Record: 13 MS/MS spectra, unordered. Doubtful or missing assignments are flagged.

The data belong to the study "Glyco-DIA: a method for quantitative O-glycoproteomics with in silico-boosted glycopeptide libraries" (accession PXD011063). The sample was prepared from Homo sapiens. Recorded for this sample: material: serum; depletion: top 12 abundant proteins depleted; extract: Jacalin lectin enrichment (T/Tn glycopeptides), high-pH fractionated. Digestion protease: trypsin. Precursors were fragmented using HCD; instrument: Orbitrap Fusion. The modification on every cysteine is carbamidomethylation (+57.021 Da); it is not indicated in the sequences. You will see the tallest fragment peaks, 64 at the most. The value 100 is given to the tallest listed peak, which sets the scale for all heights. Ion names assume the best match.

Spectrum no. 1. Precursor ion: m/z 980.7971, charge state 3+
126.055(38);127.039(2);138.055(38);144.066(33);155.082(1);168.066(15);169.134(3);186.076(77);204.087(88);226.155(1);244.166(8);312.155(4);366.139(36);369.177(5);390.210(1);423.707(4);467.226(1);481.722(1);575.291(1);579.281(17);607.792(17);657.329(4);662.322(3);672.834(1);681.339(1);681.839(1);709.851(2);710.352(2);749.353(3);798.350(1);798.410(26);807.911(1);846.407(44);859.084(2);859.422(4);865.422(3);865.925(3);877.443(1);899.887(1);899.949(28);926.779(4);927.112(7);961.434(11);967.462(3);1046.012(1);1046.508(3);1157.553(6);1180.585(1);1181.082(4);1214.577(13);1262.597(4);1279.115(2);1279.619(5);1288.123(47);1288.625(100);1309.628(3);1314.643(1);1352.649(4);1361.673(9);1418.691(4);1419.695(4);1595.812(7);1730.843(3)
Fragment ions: y3 +QSR 390.210 | y5 +GQ 575.291 | y6 +S 662.322 | y7 +S 749.353 | y8 +P 846.407 | y8(2+) 423.707 | y9 +D 961.434 | y11 +PV 1157.553 | y11(2+) 579.281 | y12 +G 1214.577 | y12(2+) 607.792 | y13(2+) +V 657.329 | y20(2+) 1046.012 | y23(2+) +PTA 1180.585 | b10(2+) 467.226 | b13 +ESL 1262.597 | b14 +V 1361.673 | b14(2+) 681.339 | b15 +G 1418.691 | b15(2+) 709.851 | b17(2+) +PV 807.911 | b18(2+) +D 865.422 | HexNAc fragment 138.055 | HexNAc fragment 144.066 | HexNAc-2H2O 168.066 | HexNAc-H2O 186.076 | HexNAc 204.087 | HexHexNAc 366.139 | Y0(3+) 859.084 | Y1(3+) 926.779 | Y0(2+) 1288.123 | int(GP) 155.082 | int(PVD) 312.155 | int(GPVD) 369.177 | b14(2+)+i 681.839 | b15(2+)+i 710.352 | Y0(3+)+i 859.422 | b18(2+)+i 865.925 | Y1(3+)+i 927.112 | y20(2+)+i 1046.508 | Y0(2+)+i 1288.625 | b15+i 1419.695
Candidates: {"AGSPTAPVHDESLVGPVDPSSGQQSR plus O-linked sugar of composition HexNAc1Hex1 (+365.132 Da), site not determined": "probable"}
Measured neutral mass: 2939.369 Da

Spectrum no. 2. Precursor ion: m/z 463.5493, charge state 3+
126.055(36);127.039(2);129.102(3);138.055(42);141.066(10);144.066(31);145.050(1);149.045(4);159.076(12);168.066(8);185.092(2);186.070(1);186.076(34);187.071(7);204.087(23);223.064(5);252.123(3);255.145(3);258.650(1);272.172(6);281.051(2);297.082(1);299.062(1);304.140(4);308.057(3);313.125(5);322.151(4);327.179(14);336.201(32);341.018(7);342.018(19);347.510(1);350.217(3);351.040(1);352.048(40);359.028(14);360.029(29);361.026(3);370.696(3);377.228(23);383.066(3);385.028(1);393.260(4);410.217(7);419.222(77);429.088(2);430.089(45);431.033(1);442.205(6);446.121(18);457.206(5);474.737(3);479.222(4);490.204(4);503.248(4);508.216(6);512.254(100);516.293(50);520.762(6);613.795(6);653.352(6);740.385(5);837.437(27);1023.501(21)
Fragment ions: y2 +PR 272.172 | y4 +PF 516.293 | y4(2+) 258.650 | y5 +H 653.352 | y5(2+) 327.179 | y6 +S 740.385 | y6(2+) 370.696 | y7 +P 837.437 | y7(2+) 419.222 | b2 +GE 187.071 | b5 +PSH 508.216 | y2-NH3 255.145 | y7-H2O(2+) 410.217 | y8-H2O(2+) 474.737 | b5-H2O 490.204 | a2 159.076 | HexNAc fragment 138.055 | HexNAc fragment 144.066 | HexNAc-2H2O 168.066 | HexNAc-H2O 186.076 | HexNAc 204.087 | Y0(2+) 512.254 | Y1(2+) 613.795 | Y0 1023.501 | int(PS) 185.092 | int(PSH-H2O) 304.140 | int(PSH) 322.151
Candidates: {"GEPS[Glycan:O-HexNAc1Hex1]HPFPR": "probable"}
PTMs: O-linked sugar of composition HexNAc1Hex1 on S4 | Matched intensity: 59% | Protein match: Multiple epidermal growth factor-like domains protein 9 (MEGF9, Q9H1U4) | Measured neutral mass: 1387.626 Da | Residues the ladder does not order: G1-E2, P6-F7, P8-R9

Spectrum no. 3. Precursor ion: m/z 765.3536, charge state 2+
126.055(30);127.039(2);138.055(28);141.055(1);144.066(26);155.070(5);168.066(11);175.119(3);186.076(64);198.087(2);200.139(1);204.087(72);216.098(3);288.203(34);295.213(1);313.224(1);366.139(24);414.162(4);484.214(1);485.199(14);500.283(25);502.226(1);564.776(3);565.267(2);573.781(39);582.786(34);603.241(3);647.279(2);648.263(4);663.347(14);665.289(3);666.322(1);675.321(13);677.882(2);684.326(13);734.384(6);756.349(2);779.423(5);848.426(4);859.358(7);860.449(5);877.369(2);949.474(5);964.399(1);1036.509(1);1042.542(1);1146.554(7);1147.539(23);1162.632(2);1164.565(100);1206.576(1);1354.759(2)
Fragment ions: y1 +R 175.119 | y2 +L 288.203 | y4 +PD 500.283 | y5 +Y 663.347 | y6 +A 734.384 | y7 +N 848.426 | y8 +T 949.474 | y9 +S 1036.509 | b2 +QS 216.098 | b5 +TNA 502.226 | b6 +Y 665.289 | b8 +PD 877.369 | b2-H2O 198.087 | b4-NH3 414.162 | b5-H2O 484.214 | b5-NH3 485.199 | b6-H2O 647.279 | b6-NH3 648.263 | b8-H2O 859.358 | HexNAc fragment 138.055 | HexNAc fragment 144.066 | HexNAc-2H2O 168.066 | HexNAc-H2O 186.076 | HexNAc 204.087 | HexHexNAc 366.139 | Y0(2+) 582.786 | Y1(2+) 684.326 | Y0 1164.565
Candidates: {"QSTNAYPDLR and O-linked sugar of composition HexNAc1Hex1 (+365.132 Da), position not fixed by the fragments": "probable"}
Measured neutral mass: 1528.693 Da

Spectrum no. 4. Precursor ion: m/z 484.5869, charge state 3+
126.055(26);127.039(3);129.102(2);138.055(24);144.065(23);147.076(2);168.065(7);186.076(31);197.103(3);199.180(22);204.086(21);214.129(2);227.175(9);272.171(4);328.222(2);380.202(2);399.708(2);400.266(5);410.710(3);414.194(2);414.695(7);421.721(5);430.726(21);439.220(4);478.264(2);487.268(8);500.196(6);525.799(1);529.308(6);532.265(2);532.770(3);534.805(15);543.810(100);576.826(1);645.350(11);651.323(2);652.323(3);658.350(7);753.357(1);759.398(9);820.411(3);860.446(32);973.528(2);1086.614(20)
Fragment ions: y2 +PR 272.171 | y3 +K 400.266 | y4 +E 529.308 | y5 +E 658.350 | y6 +T 759.398 | y6(2+) 380.202 | y7 +T 860.446 | y7(2+) 430.726 | y8 +L 973.528 | y8(2+) 487.268 | b2 +LL 227.175 | b3 +T 328.222 | y7-H2O(2+) 421.721 | y8-H2O(2+) 478.264 | a2 199.180 | HexNAc fragment 138.055 | HexNAc fragment 144.065 | HexNAc-2H2O 168.065 | HexNAc-H2O 186.076 | HexNAc 204.086 | Y0(2+) 543.810 | Y1(2+) 645.350 | Y0 1086.614
Candidates: {"LLTTEEKPR with O-linked sugar of composition HexNAc1Hex1 (+365.132 Da) (unlocalised)": "probable"}
Measured neutral mass: 1450.739 Da

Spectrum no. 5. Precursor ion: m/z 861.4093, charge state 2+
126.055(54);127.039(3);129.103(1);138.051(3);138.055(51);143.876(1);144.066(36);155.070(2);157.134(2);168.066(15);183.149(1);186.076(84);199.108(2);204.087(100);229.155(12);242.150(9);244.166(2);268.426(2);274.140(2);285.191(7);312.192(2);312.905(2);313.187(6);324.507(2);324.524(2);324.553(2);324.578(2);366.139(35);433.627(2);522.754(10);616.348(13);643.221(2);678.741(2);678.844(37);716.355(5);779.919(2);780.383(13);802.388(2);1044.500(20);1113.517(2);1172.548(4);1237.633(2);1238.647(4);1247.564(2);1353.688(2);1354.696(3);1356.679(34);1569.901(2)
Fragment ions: y2 +PK 244.166 | y5 +PQF 616.348 | y9 1044.500 | y9(2+) 522.754 | y11 +GA 1172.548 | b3 +LAG 242.150 | b4 +A 313.187 | b11 1113.517 | y1-H2O 129.103 | a2 157.134 | a4 285.191 | HexNAc fragment 138.055 | HexNAc fragment 144.066 | HexNAc-2H2O 168.066 | HexNAc-H2O 186.076 | HexNAc 204.087 | HexHexNAc 366.139 | Y0(2+) 678.844 | Y1(2+) 780.383 | Y0 1356.679
Candidates: {"LAGAPS[Glycan:O-HexNAc1Hex1]EDPQFPK": "probable"}
PTMs: O-linked sugar of composition HexNAc1Hex1 on S6 | Matched intensity: 80% | Protein match: Sulfhydryl oxidase 1 (QSOX1, O00391) | Measured neutral mass: 1720.804 Da | Residues the ladder does not order: L1-A2, P5-D8, P9-F11, P12-K13

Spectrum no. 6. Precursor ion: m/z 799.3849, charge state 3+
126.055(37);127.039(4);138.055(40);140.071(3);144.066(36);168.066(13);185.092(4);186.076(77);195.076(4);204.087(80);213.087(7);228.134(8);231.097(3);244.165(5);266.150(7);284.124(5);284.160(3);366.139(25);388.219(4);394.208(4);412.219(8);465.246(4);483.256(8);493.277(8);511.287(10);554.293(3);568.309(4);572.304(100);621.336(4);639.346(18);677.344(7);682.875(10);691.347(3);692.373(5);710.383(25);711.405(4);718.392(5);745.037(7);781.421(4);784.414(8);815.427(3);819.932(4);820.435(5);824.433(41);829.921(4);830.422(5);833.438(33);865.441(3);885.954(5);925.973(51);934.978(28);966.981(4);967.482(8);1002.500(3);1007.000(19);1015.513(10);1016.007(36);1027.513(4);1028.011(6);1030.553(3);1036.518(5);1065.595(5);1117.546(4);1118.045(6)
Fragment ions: nothing assigned
Candidates: no peptide assigned
Measured neutral mass: 2395.133 Da

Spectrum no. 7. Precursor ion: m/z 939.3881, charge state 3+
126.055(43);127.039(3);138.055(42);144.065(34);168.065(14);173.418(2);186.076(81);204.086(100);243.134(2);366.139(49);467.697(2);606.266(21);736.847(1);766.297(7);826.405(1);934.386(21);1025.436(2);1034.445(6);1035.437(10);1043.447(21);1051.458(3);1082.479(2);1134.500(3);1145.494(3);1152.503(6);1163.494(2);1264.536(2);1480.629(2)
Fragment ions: y5 606.266 | y6 +C 766.297 | y8 +PA 934.386 | y8(2+) 467.697 | y9 +T 1035.437 | y10 +Q 1163.494 | y11 +T 1264.536 | b2 +IE 243.134 | b9 1051.458 | b10 +T 1152.503 | b13 +PAC 1480.629 | b10-H2O 1134.500 | HexNAc fragment 138.055 | HexNAc fragment 144.065 | HexNAc-2H2O 168.065 | HexNAc-H2O 186.076 | HexNAc 204.086 | HexHexNAc 366.139 | Y0(2+) 1043.447
Candidates: {"IEETTM[Oxidation]TTQTPACPSCSR and O-linked sugar of composition HexNAc2Hex2 (+730.264 Da), position not fixed by the fragments": "probable"}
Measured neutral mass: 2815.142 Da

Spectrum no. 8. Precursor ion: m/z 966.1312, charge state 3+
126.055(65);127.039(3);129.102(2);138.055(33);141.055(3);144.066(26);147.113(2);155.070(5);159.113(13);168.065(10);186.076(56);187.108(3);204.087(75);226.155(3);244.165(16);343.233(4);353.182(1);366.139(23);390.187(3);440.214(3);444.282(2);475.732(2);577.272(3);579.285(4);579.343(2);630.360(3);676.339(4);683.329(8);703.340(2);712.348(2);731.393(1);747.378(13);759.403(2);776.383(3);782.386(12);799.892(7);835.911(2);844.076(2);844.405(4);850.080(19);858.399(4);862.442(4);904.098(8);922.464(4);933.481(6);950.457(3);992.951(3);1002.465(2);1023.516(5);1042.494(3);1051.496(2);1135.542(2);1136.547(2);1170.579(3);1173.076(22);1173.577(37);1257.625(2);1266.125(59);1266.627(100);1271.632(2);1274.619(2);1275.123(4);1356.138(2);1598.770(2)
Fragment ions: y1 +K 147.113 | y2 +P 244.165 | y3 +V 343.233 | y4 +T 444.282 | y5 +W 630.360 | y6 +E 759.403 | y7 +Y 922.464 | y8 +T 1023.516 | y9 +F 1170.579 | y10 +T 1271.632 | y13 +PTE 1598.770 | y13(2+) 799.892 | y21(2+) 1173.076 | y21(3+) 782.386 | b2 +SV 187.108 | b9 862.442 | b10 +A 933.481 | y1-H2O 129.102 | y2-H2O 226.155 | b21-H2O(2+) 1135.542 | a2 159.113 | HexNAc fragment 138.055 | HexNAc fragment 144.066 | HexNAc-2H2O 168.065 | HexNAc-H2O 186.076 | HexNAc 204.087 | HexHexNAc 366.139 | Y0(2+) 1266.125 | int(PPSA) 353.182 | int(PPSAS) 440.214 | int(PPSASH) 577.272 | int(PSASHV) 579.285 | y21(2+)+i 1173.577 | Y0(2+)+i 1266.627
Candidates: {"SVPPSASHVAPTETFTYEWTVPK, carrying O-linked sugar of composition HexNAc1Hex1 (+365.132 Da) at an undetermined site": "probable"}
Measured neutral mass: 2895.372 Da

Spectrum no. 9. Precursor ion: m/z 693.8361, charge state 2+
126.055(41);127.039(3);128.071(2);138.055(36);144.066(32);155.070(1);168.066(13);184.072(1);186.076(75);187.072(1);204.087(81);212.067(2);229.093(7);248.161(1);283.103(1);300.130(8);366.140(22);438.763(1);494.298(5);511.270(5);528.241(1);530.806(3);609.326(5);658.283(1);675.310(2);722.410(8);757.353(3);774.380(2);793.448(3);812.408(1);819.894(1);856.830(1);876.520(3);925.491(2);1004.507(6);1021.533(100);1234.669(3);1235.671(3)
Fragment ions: y2 +TK 248.161 | y4 +FV 494.298 | y5 +D 609.326 | y6 +L 722.410 | y7 +A 793.448 | b2 +NN 229.093 | b3 +A 300.130 | b5 +LD 528.241 | b6 +F 675.310 | b7 +V 774.380 | b2-NH3 212.067 | b3-NH3 283.103 | b6-NH3 658.283 | b7-NH3 757.353 | HexNAc fragment 138.055 | HexNAc fragment 144.066 | HexNAc-2H2O 168.066 | HexNAc-H2O 186.076 | HexNAc 204.087 | HexHexNAc 366.140 | Y0(2+) 511.270 | Y0 1021.533
Candidates: {"NNALDFVT[Glycan:O-HexNAc1Hex1]K": "probable"}
PTMs: O-linked sugar of composition HexNAc1Hex1 on T8 | Matched intensity: 85% | Protein match: Apolipoprotein B-100 (APOB, P04114) | Measured neutral mass: 1385.658 Da | Residues the ladder does not order: T8-K9

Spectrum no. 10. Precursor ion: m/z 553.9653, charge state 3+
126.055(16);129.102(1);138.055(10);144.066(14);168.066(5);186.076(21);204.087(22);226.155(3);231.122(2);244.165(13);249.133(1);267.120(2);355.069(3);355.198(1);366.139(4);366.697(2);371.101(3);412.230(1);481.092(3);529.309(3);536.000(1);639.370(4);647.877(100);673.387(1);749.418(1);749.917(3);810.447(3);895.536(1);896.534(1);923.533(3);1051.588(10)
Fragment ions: y2 +PK 244.165 | y6 673.387 | b4 412.230 | b8 810.447 | b9 +I 923.533 | b10 +Q 1051.588 | y1-H2O 129.102 | y2-H2O 226.155 | a9 895.536 | HexNAc fragment 138.055 | HexNAc fragment 144.066 | HexNAc-2H2O 168.066 | HexNAc-H2O 186.076 | HexNAc 204.087 | HexHexNAc 366.139 | Y0(2+) 647.877 | Y1(2+) 749.418 | a9+i 896.534
Candidates: {"RPASPISTIQPK, carrying O-linked sugar of composition HexNAc1Hex1 (+365.132 Da) at an undetermined site": "probable"}
Measured neutral mass: 1658.874 Da

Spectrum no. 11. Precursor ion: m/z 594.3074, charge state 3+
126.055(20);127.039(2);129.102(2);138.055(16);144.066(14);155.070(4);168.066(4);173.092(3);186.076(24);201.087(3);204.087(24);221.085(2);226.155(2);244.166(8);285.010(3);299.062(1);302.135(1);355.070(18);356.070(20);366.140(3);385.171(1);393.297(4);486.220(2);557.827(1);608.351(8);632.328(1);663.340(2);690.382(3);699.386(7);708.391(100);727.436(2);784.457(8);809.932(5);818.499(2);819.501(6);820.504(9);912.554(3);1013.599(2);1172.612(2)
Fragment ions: y2 +PK 244.166 | y7 727.436 | y8 +G 784.457 | y9 +K 912.554 | y10 +T 1013.599 | y11(2+) +T 557.827 | y12(2+) +T 608.351 | b2 +AE 201.087 | b3 +T 302.135 | b6 +TTK 632.328 | b12 1172.612 | y1-H2O 129.102 | y2-H2O 226.155 | b4-H2O 385.171 | b5-H2O 486.220 | a2 173.092 | HexNAc fragment 138.055 | HexNAc fragment 144.066 | HexNAc-2H2O 168.066 | HexNAc-H2O 186.076 | HexNAc 204.087 | HexHexNAc 366.140 | Y0(2+) 708.391 | Y1(2+) 809.932
Candidates: {"AETTTKGPALTTPK with O-linked sugar of composition HexNAc1Hex1 (+365.132 Da); the site is not settled": "probable"}
Measured neutral mass: 1779.900 Da

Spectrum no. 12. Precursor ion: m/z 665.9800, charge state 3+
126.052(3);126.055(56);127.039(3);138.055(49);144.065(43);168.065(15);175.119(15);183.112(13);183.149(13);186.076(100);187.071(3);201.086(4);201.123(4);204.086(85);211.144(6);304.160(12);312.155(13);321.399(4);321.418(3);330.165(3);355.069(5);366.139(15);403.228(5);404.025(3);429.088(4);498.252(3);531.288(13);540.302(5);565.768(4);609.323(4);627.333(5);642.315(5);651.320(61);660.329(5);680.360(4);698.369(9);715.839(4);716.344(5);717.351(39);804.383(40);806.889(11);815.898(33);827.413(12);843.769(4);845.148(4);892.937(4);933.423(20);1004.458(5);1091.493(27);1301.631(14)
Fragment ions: y1 +R 175.119 | y2 +E 304.160 | y3 +V 403.228 | y4 +Q 531.288 | y5 +E 660.329 | y6 +G 717.351 | y7 +S 804.383 | y8 +E 933.423 | y9 +A 1004.458 | y10 +S 1091.493 | y12 +PI 1301.631 | y12(2+) 651.320 | y13(2+) +E 715.839 | b2 +VT 201.123 | b3 +E 330.165 | b5 +PI 540.302 | b6 +S 627.333 | b7 +A 698.369 | b8 +E 827.413 | y5-H2O 642.315 | b2-H2O 183.112 | b3-H2O 312.155 | b6-H2O 609.323 | b7-H2O 680.360 | HexNAc fragment 138.055 | HexNAc fragment 144.065 | HexNAc-2H2O 168.065 | HexNAc-H2O 186.076 | HexNAc 204.086 | HexHexNAc 366.139 | Y0(2+) 815.898 | int(PI-CO) 183.149 | int(GE) 187.071 | int(AE) 201.086 | int(PI) 211.144 | int(PISAE) 498.252 | y13(2+)+i 716.344
Candidates: {"VTEPISAESGEQVER with O-linked sugar of composition HexNAc1Hex1 (+365.132 Da); the site is not settled": "probable"}
Measured neutral mass: 1994.918 Da

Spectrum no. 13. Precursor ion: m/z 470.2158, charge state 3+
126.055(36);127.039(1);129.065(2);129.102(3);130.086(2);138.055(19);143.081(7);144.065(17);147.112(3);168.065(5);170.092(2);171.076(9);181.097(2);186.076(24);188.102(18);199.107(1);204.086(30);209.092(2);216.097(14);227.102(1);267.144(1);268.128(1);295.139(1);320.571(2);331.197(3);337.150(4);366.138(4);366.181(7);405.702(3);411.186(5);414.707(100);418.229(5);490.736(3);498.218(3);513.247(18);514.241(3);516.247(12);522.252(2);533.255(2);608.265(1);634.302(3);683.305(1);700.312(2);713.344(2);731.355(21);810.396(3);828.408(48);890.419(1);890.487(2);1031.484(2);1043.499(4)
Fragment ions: y1 +K 147.112 | y3 +PS 331.197 | y4 +S 418.229 | y5 +D 533.255 | y6 +T 634.302 | y7 +P 731.355 | y7(2+) 366.181 | y8 +P 828.408 | y8(2+) 414.707 | b2 +NT 216.097 | y1-H2O 129.102 | y1-NH3 130.086 | y7-H2O 713.344 | y8-H2O 810.396 | y8-H2O(2+) 405.702 | b3-H2O 295.139 | b6-H2O 608.265 | a2 188.102 | HexNAc fragment 138.055 | HexNAc fragment 144.065 | HexNAc-2H2O 168.065 | HexNAc-H2O 186.076 | HexNAc 204.086 | HexHexNAc 366.138 | Y0(2+) 522.252 | Y0 1043.499 | int(TP-H2O) 181.097 | int(TP) 199.107 | int(PPTD) 411.186 | int(PPTDS) 498.218
Candidates: {"NTPPTDSPSK with O-linked sugar of composition HexNAc1Hex1 (+365.132 Da) (unlocalised)": "probable"}
Measured neutral mass: 1407.626 Da